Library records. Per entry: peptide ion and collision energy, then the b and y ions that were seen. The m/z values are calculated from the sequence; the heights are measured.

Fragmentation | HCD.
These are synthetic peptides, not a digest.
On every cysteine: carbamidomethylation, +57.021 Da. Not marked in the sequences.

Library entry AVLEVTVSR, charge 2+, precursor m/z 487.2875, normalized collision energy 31
171.113 <43> "b2"
175.119 <5> "y1"
231.637 <1> "y4 2+"
262.151 <6> "y2"
281.171 <1> "y5 2+"
284.197 <13> "b3"
361.219 <10> "y3"
402.235 <3> "y7 2+"
413.239 <8> "b4"
462.267 <51> "y4"
512.308 <1> "b5"
561.336 <92> "y5"
613.356 <1> "b6"
690.378 <81> "y6"
803.462 <100> "y7"
902.531 <1> "y8"

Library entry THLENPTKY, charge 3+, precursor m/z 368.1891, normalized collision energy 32
182.081 <23> "y1"
239.114 <100> "b2"
254.642 <35> "y4 2+"
310.176 <26> "y2"
352.198 <77> "b3"
411.224 <19> "y3"
481.241 <19> "b4"
508.277 <26> "y4"
595.283 <5> "b5"

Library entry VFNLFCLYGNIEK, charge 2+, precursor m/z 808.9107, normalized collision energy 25
147.113 <6> "y1"
247.144 <25> "b2"
276.155 <11> "y2"
361.187 <68> "b3"
362.187 <7> "y6 2+"
389.239 <5> "y3"
474.271 <29> "b4"
503.282 <7> "y4"
560.304 <35> "y5"
572.279 <4> "y9 2+"
621.340 <12> "b5"
628.821 <2> "y10 2+"
685.842 <9> "y11 2+"
723.367 <33> "y6"
759.376 <8> "y12 2+"
781.370 <5> "b6"
836.451 <23> "y7"
894.454 <5> "b7"
996.482 <85> "y8"
1057.518 <4> "b8"
1114.539 <2> "b9"
1143.550 <100> "y9"
1228.582 <2> "b10"
1256.634 <25> "y10"
1341.666 <3> "b11"
1370.677 <33> "y11"
1470.709 <1> "b12"
1517.746 <2> "y12"

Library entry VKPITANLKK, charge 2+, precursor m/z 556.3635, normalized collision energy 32
147.113 <7> "y1"
228.171 <19> "b2"
270.181 <1> "b5 2+"
275.208 <2> "y2"
325.223 <1> "b3"
388.292 <1> "y3"
394.255 <1> "y7 2+"
442.782 <50> "y8 2+"
502.335 <3> "y4"
506.829 <8> "y9 2+"
573.372 <3> "y5"
674.420 <19> "y6"
787.504 <6> "y7"
837.519 <1> "b8"
884.556 <100> "y8"
965.614 <1> "b9"

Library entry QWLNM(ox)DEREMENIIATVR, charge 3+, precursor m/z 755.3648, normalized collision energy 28
175.119 <18> "y1"
315.145 <20> "b2"
375.235 <5> "y3"
428.229 <7> "b3"
446.272 <39> "y4"
559.356 <74> "y5"
666.359 <4> "y11 2+"
672.440 <12> "y6"
730.880 <28> "y12 2+"
786.483 <20> "y7"
788.393 <12> "y13 2+"
861.911 <46> "y14 2+"
915.526 <14> "y8"
918.933 <83> "y15 2+"
975.475 <100> "y16 2+"
1068.514 <7> "y17 2+"

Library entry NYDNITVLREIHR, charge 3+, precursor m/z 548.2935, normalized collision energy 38
175.119 <62> "y1"
278.114 <7> "b2"
312.178 <6> "y2"
355.706 <2> "y5 2+"
393.140 <5> "b3"
412.248 <6> "y6 2+"
425.262 <12> "y3"
461.783 <13> "y7 2+"
512.307 <42> "y8 2+"
554.305 <8> "y4"
568.849 <20> "y9 2+"
625.870 <68> "y10 2+"
683.383 <100> "y11 2+"
764.915 <13> "y12 2+"

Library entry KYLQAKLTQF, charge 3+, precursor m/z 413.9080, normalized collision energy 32
166.086 <100> "y1"
292.166 <23> "b2"
405.250 <24> "b3"
423.266 <12> "b7 2+"
473.790 <10> "b8 2+"
604.345 <25> "b5"
732.440 <13> "b6"
845.524 <5> "b7"